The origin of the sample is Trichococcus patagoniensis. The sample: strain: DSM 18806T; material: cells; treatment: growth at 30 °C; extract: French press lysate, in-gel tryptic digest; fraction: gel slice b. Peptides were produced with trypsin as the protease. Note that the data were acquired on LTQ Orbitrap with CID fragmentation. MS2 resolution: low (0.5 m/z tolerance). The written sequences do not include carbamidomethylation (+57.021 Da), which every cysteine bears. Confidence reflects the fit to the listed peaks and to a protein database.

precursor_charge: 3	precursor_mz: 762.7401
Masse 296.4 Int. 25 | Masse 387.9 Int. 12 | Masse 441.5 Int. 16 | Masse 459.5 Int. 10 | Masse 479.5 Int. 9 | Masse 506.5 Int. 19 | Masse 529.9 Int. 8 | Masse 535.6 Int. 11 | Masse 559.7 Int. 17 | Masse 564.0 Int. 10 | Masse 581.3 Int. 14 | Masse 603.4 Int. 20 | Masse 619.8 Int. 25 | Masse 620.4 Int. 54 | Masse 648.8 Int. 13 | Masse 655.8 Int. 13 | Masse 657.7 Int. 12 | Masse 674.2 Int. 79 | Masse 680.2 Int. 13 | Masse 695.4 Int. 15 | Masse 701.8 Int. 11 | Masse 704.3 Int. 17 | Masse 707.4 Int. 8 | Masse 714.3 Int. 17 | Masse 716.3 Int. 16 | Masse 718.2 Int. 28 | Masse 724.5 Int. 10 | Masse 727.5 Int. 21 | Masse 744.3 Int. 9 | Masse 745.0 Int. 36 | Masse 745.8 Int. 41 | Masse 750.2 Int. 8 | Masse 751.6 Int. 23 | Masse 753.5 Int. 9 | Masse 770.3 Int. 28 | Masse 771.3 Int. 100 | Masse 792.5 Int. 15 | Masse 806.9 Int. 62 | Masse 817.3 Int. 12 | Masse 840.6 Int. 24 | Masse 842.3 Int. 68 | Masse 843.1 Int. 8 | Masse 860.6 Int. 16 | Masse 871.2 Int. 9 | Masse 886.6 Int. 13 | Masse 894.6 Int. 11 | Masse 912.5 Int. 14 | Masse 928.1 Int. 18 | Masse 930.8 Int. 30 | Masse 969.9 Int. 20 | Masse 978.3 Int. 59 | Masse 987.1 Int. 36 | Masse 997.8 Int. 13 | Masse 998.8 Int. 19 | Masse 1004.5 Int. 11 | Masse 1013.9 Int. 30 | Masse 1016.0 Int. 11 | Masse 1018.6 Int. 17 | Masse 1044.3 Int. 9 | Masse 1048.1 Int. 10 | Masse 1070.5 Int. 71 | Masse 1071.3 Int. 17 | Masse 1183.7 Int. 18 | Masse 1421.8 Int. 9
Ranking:
- RVPPMFVPMAIGNMAAGNTAIK [0.99]
Modifications: none; Theoretical neutral mass: 2285.1847 Da; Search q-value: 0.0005; Organism: Trichococcus patagoniensis; Neutral mass: 2285.198 Da; Residues the ladder does not order: R1-V2, P3-M5, F6-A10, N13-M14
Peak assignments: 603.4 = y6; 674.2 = y7; 1016.0 = y20(2+); 581.3 = b5; 564.0 = b10(2+); 620.4 = b11(2+); 648.8 = b12(2+); 771.3 = b14(2+); 806.9 = b15(2+); 842.3 = b16(2+); 871.2 = b17(2+); 928.1 = b18(2+); 978.3 = b19(2+); 1013.9 = b20(2+); 1070.5 = b21(2+)